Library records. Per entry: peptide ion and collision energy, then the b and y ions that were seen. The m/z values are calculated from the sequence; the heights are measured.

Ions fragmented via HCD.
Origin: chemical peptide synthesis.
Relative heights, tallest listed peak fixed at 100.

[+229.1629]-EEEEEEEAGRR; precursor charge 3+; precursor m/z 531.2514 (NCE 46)
175.119	100	y_1
194.624	3	y_3^2+
230.143	33	y_4^2+
294.664	25	y_5^2+
331.220	22	y_2
359.213	38	b_1
388.242	4	y_3
423.707	5	y_7^2+
459.279	10	y_4
488.255	74	b_2
552.749	3	y_9^2+
588.321	6	y_5
617.298	90	b_3
717.364	3	y_6
746.341	58	b_4
875.383	27	b_5
1004.426	12	b_6

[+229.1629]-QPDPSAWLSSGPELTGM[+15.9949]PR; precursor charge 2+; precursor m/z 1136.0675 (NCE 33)
175.119	2	y_1
272.172	6	y_2
358.229	72	b_1
455.282	2	b_2
570.308	100	b_3
577.276	1	y_5
690.360	3	y_6
754.393	3	b_5
825.430	6	b_6
851.417	1	y_16^2+
916.456	1	y_8
957.457	2	y_18^2+
973.477	3	y_9
1011.510	5	b_7
1060.509	2	y_10
1124.594	5	b_8
1147.541	5	y_11
1211.626	2	b_9
1260.625	2	y_12
1355.679	1	b_11
1701.827	8	y_16
1913.906	1	y_18

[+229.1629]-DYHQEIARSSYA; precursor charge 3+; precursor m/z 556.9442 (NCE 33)
253.118	11	y_2
323.163	33	b_3^2+
345.197	81	b_1
387.193	68	b_4^2+
451.714	54	b_5^2+
508.260	100	b_2
512.757	1	y_9^2+
543.775	4	b_7^2+
581.286	8	y_10^2+
583.283	9	y_5
621.825	3	b_8^2+
645.319	71	b_3
654.321	39	y_6
662.818	4	y_11^2+
665.341	2	b_9^2+
708.857	15	b_10^2+
767.405	42	y_7
773.378	2	b_4
790.389	4	b_11^2+
896.447	48	y_8
902.421	2	b_5
1024.506	23	y_9

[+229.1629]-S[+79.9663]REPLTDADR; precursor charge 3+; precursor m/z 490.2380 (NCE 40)
175.119	100	y_1
181.095	2	y_3^2+
277.138	7	b_2^2+
289.132	2	y_5^2+
290.146	4	y_2
341.660	3	b_3^2+
361.183	61	y_3
390.186	2	b_4^2+
394.201	4	y_7^2+
397.169	5	b_1
446.728	2	b_5^2+
476.210	21	y_4
554.766	4	b_7^2+
577.258	44	y_5
590.284	3	b_8^2+
690.342	12	y_6
787.394	33	y_7
916.437	4	y_8

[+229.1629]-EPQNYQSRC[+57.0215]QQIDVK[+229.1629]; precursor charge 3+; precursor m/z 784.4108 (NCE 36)
359.213	73	b_1
376.276	27	y_1
456.266	3	b_2
475.344	64	y_2
584.324	8	b_3
590.371	23	y_3
616.815	6	b_8^2+
638.356	3	y_8^2+
681.872	5	y_9^2+
698.367	13	b_4
703.455	13	y_4
745.901	3	y_10^2+
760.859	4	b_10^2+
824.889	8	b_11^2+
827.433	6	y_11^2+
831.514	6	y_5
861.430	9	b_5
881.431	5	b_12^2+
884.454	9	y_12^2+
938.944	55	b_13^2+
948.483	5	y_13^2+
959.572	4	y_6
989.489	11	b_6
997.010	100	y_14^2+
1076.521	4	b_7
1119.603	7	y_7

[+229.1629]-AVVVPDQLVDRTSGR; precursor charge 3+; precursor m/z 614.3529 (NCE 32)
175.119	5	y_1
288.664	49	y_5^2+
301.207	8	b_1
319.172	2	y_3
346.178	1	y_6^2+
400.276	9	b_2
420.220	3	y_4
452.254	1	y_8^2+
499.344	16	b_3
516.283	100	y_9^2+
576.321	4	y_5
598.413	35	b_4
622.323	7	y_11^2+
671.857	3	y_12^2+
711.419	2	b_11^2+
721.392	5	y_13^2+
770.926	5	y_14^2+
810.492	25	b_6
833.970	5	b_14^2+
938.551	3	b_7
1265.730	3	b_10

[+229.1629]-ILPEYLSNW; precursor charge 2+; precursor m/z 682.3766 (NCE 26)
205.097	17	y_1
319.140	26	y_2
343.254	7	b_1
406.172	11	y_3
456.338	29	b_2
519.256	3	y_4
682.434	90	b_4
845.497	100	b_5
958.581	58	b_6
1045.613	42	b_7
1159.656	18	b_8

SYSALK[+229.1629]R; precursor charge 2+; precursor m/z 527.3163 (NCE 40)
175.119	100	y_1
251.103	49	b_2
338.135	23	b_3
358.753	10	y_4^2+
402.269	14	y_5^2+
409.172	17	b_4
483.800	12	y_6^2+
522.256	8	b_5
716.498	7	y_4
803.530	29	y_5

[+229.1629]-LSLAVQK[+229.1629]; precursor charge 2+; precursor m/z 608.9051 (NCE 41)
343.254	52	b_1
376.276	56	y_1
430.286	71	b_2
504.334	64	y_2
543.370	55	b_3
603.403	44	y_3
614.407	100	b_4
674.440	43	y_4
713.476	43	b_5
787.524	17	y_5
841.534	17	b_6
874.556	43	y_6

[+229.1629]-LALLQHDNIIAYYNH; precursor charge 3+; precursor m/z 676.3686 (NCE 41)
156.077	100	y_1
270.120	30	y_2
343.254	18	b_1
414.291	43	b_2
433.183	8	y_3
453.292	12	b_6^2+
510.806	51	b_7^2+
527.375	62	b_3
567.827	60	b_8^2+
596.246	3	y_4
624.369	19	b_9^2+
640.460	33	b_4
667.283	3	y_5
680.911	3	b_10^2+
716.430	2	b_11^2+
768.518	29	b_5
780.367	1	y_6
905.577	1	b_6
1020.604	1	b_7
1134.647	1	b_8

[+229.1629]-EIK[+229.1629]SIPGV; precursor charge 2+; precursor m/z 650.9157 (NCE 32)
272.160	28	y_3
359.213	5	b_1
385.245	2	y_4
458.797	23	b_4^2+
472.297	2	b_2
515.339	100	b_5^2+
563.865	3	b_6^2+
592.376	12	b_7^2+
829.534	3	y_6
916.587	4	b_4
942.619	2	y_7
1029.671	10	b_5

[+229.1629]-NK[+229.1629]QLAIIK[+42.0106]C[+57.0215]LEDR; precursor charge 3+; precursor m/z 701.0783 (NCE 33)
175.119	71	y_1
290.146	38	y_2
344.213	6	b_1
351.239	13	b_2^2+
415.268	39	b_3^2+
419.188	4	y_3
431.708	7	y_6^2+
471.810	60	b_4^2+
488.250	4	y_7^2+
507.329	100	b_5^2+
532.273	6	y_4
563.871	86	b_6^2+
620.413	49	b_7^2+
692.303	19	y_5
705.466	43	b_8^2+
785.481	20	b_9^2+
829.530	3	b_3
842.023	5	b_10^2+
862.409	24	y_6
879.511	5	y_12^2+
906.544	17	b_11^2+
942.614	3	b_4
964.058	26	b_12^2+
975.493	23	y_7
1013.651	3	b_5
1088.577	16	y_8
1126.735	6	b_6
1159.614	13	y_9
1239.819	3	b_7
1272.698	4	y_10